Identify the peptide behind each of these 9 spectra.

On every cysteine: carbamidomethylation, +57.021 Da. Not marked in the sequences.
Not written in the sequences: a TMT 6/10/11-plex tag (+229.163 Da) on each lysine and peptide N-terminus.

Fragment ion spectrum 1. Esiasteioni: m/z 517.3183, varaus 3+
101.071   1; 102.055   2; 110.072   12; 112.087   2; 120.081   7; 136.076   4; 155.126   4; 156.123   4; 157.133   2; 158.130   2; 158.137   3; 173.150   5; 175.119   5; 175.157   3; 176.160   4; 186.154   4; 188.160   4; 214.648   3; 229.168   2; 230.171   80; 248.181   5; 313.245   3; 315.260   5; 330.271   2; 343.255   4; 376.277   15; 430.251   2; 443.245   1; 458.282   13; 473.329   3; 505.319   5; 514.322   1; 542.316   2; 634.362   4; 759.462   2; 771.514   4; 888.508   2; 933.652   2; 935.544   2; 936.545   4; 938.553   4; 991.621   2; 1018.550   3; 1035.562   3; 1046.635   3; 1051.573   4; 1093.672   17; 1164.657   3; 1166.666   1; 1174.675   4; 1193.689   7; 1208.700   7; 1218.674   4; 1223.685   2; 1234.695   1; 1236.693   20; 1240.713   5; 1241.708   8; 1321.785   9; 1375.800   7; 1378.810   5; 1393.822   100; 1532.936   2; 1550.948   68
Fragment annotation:
376.277,y1
505.319,y2
634.362,y3
991.621,y4
343.255,b1
458.282,b2
1174.675,b6
315.260,a1
102.055,imm E
230.171,intact tag
Match: LDTKEEK
Certainty: probable
Chemical formula: C60[13C]12H123N12[15N]3O21 | Monoisotopic mass: 1548.9332 Da | Protein's organism: Homo sapiens | Order not fixed by the main ion series: none

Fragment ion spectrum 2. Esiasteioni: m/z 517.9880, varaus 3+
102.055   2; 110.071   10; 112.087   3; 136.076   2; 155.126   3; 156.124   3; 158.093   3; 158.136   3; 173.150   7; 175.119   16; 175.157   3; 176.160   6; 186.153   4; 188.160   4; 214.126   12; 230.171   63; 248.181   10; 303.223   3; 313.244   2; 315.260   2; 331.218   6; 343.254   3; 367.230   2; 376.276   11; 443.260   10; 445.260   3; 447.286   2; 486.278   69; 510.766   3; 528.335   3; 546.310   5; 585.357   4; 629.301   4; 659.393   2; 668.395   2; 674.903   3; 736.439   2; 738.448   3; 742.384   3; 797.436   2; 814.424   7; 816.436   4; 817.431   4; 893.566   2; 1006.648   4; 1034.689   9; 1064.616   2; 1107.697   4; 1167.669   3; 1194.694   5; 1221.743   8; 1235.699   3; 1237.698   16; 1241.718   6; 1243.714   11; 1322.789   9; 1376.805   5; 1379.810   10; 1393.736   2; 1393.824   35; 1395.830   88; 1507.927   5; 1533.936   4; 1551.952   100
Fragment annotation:
376.276,y1
893.566,y3
447.286,y3²⁺
1006.648,y4
1107.697,y5
1221.743,y6
331.218,b1
445.260,b2
546.310,b3
659.393,b4
303.223,a1
1551.952,precursor
230.171,intact tag
Match: TNTICKK
Certainty: probable
Chemical formula: C59[13C]12H125N14[15N]3O18S | Monoisotopic mass: 1550.9423 Da | Order not fixed by the main ion series: C5-K6

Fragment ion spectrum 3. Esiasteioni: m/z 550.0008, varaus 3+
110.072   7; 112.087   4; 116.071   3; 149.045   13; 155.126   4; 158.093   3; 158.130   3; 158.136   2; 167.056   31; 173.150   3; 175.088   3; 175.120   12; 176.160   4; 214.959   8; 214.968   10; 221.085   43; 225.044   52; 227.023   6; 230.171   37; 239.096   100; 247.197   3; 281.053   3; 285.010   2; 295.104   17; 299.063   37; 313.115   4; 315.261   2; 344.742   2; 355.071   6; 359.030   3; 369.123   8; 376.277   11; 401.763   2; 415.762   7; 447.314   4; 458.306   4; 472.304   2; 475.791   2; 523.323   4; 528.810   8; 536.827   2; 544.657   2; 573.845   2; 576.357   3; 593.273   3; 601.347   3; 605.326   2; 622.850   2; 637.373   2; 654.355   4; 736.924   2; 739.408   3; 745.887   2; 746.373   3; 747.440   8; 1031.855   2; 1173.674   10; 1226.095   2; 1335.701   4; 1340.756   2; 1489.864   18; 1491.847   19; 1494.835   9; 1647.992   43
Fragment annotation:
376.277,y1
447.314,y2
576.357,y3
415.762,b3²⁺
472.304,b4²⁺
536.827,b5²⁺
601.347,b6²⁺
1647.992,precursor
230.171,intact tag
Match: EKNLEEAK
Certainty: probable
Chemical formula: C64[13C]12H129N14[15N]3O22 | Monoisotopic mass: 1646.9812 Da | Protein's organism: Homo sapiens | Order not fixed by the main ion series: E1-N3

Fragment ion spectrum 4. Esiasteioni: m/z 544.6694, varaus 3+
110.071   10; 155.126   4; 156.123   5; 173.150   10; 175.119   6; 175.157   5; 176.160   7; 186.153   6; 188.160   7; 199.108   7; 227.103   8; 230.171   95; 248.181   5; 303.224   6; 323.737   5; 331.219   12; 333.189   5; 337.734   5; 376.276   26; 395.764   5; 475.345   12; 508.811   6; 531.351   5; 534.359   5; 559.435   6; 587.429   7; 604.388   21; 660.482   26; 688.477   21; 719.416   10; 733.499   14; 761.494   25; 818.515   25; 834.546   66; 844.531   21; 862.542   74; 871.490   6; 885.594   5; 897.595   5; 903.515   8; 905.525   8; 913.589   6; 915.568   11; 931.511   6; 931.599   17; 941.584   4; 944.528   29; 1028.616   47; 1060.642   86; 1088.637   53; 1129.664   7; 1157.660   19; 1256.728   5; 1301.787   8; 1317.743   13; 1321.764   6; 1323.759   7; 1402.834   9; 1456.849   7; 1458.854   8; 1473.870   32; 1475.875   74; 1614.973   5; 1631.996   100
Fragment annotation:
376.276,y1
475.345,y2
604.388,y3
719.416,y4
944.528,y6
1301.787,y7
331.219,b1
688.477,b2
913.589,b4
1028.616,b5
1157.660,b6
1256.728,b7
303.224,a1
660.482,a2
885.594,a4
1129.664,a6
1631.996,precursor
230.171,intact tag
Match: TKPQDEVK
Certainty: secure
Chemical formula: C64[13C]12H129N14[15N]3O21 | Monoisotopic mass: 1630.9863 Da | Protein's organism: Homo sapiens | Order not fixed by the main ion series: P3-Q4

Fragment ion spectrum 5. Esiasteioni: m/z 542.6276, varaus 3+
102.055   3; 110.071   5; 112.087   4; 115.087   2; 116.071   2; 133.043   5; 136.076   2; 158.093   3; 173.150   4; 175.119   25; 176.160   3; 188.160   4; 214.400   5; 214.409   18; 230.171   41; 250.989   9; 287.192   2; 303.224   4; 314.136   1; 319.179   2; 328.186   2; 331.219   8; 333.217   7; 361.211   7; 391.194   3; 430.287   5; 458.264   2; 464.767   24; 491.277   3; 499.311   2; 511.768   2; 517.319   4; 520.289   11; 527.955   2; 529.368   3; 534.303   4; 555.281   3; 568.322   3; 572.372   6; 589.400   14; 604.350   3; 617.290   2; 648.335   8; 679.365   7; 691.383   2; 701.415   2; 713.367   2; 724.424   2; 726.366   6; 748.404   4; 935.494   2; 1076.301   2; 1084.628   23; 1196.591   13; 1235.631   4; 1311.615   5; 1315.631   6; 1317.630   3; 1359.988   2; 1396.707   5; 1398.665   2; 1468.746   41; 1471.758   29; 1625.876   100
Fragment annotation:
175.119,y1
589.400,y3
935.494,y6
511.768,y7²⁺
555.281,y8²⁺
1196.591,y9
648.335,y10²⁺
331.219,b1
430.287,b2
517.319,b3
604.350,b4
691.383,b5
748.404,b6
158.093,y1-NH3
572.372,y3-NH3
701.415,y4-NH3
499.311,b3-H2O
303.224,a1
1625.876,precursor
102.055,imm E
112.087,imm R-NH3
133.043,imm C(cam)
230.171,intact tag
Match: TVSSSGCEGKR
Certainty: secure
Chemical formula: C60[13C]8H118N18[15N]2O23S | Monoisotopic mass: 1624.8608 Da | Protein's organism: Homo sapiens | Order not fixed by the main ion series: C7-E8, G9-K10

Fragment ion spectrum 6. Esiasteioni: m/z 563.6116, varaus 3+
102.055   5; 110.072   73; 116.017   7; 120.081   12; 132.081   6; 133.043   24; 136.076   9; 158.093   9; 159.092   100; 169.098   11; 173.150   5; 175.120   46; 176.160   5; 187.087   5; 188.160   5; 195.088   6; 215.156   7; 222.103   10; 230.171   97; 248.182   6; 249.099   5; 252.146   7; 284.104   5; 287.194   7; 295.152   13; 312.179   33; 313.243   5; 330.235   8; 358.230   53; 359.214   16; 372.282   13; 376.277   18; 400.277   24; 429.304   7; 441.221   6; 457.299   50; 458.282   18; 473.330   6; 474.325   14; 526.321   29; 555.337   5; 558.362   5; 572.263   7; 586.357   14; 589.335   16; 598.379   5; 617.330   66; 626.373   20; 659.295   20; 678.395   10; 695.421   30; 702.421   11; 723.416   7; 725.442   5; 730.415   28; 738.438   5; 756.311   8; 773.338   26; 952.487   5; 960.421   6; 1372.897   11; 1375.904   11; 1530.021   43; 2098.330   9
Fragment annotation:
175.120,y1
312.179,y2
441.221,y3
572.263,y4
659.295,y5
773.338,y6
358.230,b1
457.299,b2
617.330,b3
730.415,b4
158.093,y1-NH3
295.152,y2-NH3
756.311,y6-NH3
330.235,a1
429.304,a2
589.335,a3
702.421,a4
102.055,imm E
110.072,imm H
133.043,imm C(cam)
159.092,imm W
230.171,intact tag
Match: QVCLWNSMEHR
Certainty: secure
Chemical formula: C69[13C]4H114N21[15N]O20S2 | Monoisotopic mass: 1687.8126 Da | Protein's organism: Homo sapiens | Order not fixed by the main ion series: none

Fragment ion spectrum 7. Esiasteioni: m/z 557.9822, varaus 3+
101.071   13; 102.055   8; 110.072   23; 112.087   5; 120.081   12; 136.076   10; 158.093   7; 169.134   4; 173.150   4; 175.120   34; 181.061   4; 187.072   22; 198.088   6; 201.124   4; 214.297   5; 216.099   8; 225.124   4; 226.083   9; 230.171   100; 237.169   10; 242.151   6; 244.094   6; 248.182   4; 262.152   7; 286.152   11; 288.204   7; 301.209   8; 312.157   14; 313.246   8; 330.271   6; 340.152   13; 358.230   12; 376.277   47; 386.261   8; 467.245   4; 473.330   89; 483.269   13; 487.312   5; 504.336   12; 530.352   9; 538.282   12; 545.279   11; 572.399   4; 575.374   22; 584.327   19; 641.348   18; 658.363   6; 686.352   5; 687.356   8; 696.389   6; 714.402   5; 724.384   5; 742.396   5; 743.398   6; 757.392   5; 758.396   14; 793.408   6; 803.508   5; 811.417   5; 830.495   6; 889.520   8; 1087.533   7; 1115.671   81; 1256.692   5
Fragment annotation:
376.277,y1
473.330,y2
237.169,y2²⁺
301.209,b1
358.230,b2
584.327,b4
641.348,b5
742.396,b6
724.384,b6-H2O
811.417,b7-H2O
714.402,a6
101.071,imm Q
102.055,imm E
230.171,intact tag
Match: AGPEGTSQEIPK
Certainty: secure
Chemical formula: C67[13C]8H124N16[15N]2O24 | Monoisotopic mass: 1670.9245 Da | Protein's organism: Homo sapiens | Order not fixed by the main ion series: P3-E4, S7-I10

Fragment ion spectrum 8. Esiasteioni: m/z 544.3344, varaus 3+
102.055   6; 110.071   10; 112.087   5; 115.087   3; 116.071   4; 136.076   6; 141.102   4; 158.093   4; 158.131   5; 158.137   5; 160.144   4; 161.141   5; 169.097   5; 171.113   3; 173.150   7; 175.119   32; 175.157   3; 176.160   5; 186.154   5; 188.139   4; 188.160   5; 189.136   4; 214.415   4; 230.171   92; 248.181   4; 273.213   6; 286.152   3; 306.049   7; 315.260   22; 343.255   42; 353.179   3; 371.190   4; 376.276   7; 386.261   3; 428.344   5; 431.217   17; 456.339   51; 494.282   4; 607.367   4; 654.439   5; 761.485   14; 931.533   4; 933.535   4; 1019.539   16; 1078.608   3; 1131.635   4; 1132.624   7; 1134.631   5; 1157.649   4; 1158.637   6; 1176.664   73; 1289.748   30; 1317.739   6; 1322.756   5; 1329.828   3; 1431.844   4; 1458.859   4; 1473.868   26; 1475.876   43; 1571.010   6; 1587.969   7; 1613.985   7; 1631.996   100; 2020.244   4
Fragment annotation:
175.119,y1
761.485,y4
1078.608,y7
343.255,b1
456.339,b2
654.439,b4
158.093,y1-NH3
286.152,y2-NH3
1157.649,y8-H2O
1158.637,y8-NH3
315.260,a1
428.344,a2
102.055,imm E
112.087,imm R-NH3
230.171,intact tag
Match: ILPTSETKQR
Certainty: secure
Chemical formula: C66[13C]8H129N17[15N]2O21 | Monoisotopic mass: 1629.9820 Da | Protein's organism: Homo sapiens | Order not fixed by the main ion series: S5-E6, T7-Q9

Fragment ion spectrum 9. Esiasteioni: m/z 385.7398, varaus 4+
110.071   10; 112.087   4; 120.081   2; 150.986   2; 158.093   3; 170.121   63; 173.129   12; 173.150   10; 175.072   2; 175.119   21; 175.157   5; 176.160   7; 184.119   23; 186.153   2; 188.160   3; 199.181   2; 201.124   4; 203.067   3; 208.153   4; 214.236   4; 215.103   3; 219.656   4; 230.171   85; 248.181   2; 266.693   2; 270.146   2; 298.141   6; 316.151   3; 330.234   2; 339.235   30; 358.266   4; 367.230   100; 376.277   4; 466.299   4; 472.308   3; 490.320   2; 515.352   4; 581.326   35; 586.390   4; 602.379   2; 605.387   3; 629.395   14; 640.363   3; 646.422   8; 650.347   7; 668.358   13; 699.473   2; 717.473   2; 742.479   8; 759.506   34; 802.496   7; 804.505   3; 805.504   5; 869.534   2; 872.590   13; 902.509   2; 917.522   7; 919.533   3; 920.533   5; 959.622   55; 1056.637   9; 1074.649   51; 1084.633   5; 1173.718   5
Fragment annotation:
175.119,y1
266.693,y2²⁺
646.422,y3
759.506,y4
872.590,y5
959.622,y6
1074.649,y7
1173.718,y8
367.230,b1
184.119,b1²⁺
466.299,b2
581.326,b3
668.358,b4
158.093,y1-NH3
515.352,y2-NH3
629.395,y3-NH3
742.479,y4-NH3
1056.637,y7-H2O
650.347,b4-H2O
339.235,a1
640.363,a4
173.129,int. SI-CO
175.072,int. DS-CO
201.124,int. SI
203.067,int. DS
215.103,int. VD
298.141,int. DSI-H2O
316.151,int. DSI
472.308,int. NK
110.071,imm H
112.087,imm R-NH3
230.171,intact tag
Match: HVDSIINKR
Certainty: secure
Chemical formula: C62[13C]8H120N18[15N]2O18 | Monoisotopic mass: 1538.9299 Da | Protein's organism: Homo sapiens | Order not fixed by the main ion series: none

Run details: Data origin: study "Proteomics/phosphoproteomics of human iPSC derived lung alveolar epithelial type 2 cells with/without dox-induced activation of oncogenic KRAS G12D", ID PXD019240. Taxon: Homo sapiens. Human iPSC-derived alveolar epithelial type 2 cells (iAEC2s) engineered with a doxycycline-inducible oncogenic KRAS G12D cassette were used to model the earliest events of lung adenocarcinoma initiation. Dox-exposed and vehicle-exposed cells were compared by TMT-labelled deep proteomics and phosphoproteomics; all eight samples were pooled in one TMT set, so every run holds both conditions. The proteins were cleaved with trypsin. The peptides were measured on Q Exactive HF-X. The peak lists were processed by MaxQuant, which moves fragments of known charge to their 1+ m/z.